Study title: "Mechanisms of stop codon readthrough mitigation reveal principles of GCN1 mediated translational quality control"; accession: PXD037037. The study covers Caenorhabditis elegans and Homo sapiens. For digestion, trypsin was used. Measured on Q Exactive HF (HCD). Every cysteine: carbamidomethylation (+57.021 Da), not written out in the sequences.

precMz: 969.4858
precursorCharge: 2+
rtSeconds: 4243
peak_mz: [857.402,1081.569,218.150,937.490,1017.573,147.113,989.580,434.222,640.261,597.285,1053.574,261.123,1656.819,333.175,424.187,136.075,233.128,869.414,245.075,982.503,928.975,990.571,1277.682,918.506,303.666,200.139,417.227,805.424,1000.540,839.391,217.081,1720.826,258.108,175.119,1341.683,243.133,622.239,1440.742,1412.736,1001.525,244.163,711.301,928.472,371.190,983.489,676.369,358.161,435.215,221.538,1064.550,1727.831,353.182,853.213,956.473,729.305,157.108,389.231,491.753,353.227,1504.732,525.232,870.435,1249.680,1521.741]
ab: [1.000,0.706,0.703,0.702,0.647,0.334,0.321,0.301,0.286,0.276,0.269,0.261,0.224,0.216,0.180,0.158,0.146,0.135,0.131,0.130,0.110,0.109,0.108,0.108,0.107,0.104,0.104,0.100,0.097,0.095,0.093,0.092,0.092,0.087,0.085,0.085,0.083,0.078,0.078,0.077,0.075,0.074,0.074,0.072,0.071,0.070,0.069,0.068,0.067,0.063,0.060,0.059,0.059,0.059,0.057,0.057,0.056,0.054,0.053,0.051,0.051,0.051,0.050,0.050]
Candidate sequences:
1. RM(ox)LPPEELVPYYTDAK	0.99
Modifications: oxidation on M2 | Elemental formula: C88H136N20O27S | Monoisotopic mass: 1936.9605 Da | Backbone bonds with an ion: 9 of 15 | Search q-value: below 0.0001 | Species: Homo sapiens | Residues the ladder does not order: R1-L3, P4-E7, P10-Y11
Explained peaks: 136.075 [Imm-Y], 147.113 [y1+], 200.139 [y2-H2O+], 217.081 [internal TD], 218.150 [y2+], 233.128 [internal PY-CO], 243.133 [internal EL], 261.123 [internal PY], 333.175 [y3+], 353.227 [b3-CH4SO+], 389.231 [a3+], 417.227 [b3+], 424.187 [internal PYY], 434.222 [y4+], 491.753 [b8++], 525.232 [internal PYYT], 597.285 [y5+], 640.261 [internal PYYTD], 711.301 [internal PYYTDA], 805.424 [b7-CH4SO+], 839.391 [y7-H2O+], 857.402 [y7+], 869.414 [b7+], 918.506 [b8-CH4SO+], 937.490 [p-CH4SO++], 956.473 [y8+], 982.503 [b8+], 1017.573 [b9-CH4SO+], 1053.574 [a9+], 1064.550 [b9-NH3+], 1081.569 [b9+], 1277.682 [b11-CH4SO+], 1341.683 [b11+], 1440.742 [b12-CH4SO+], 1504.732 [b12+], 1521.741 [y13+], 1656.819 [b14-CH4SO+], 1720.826 [b14+]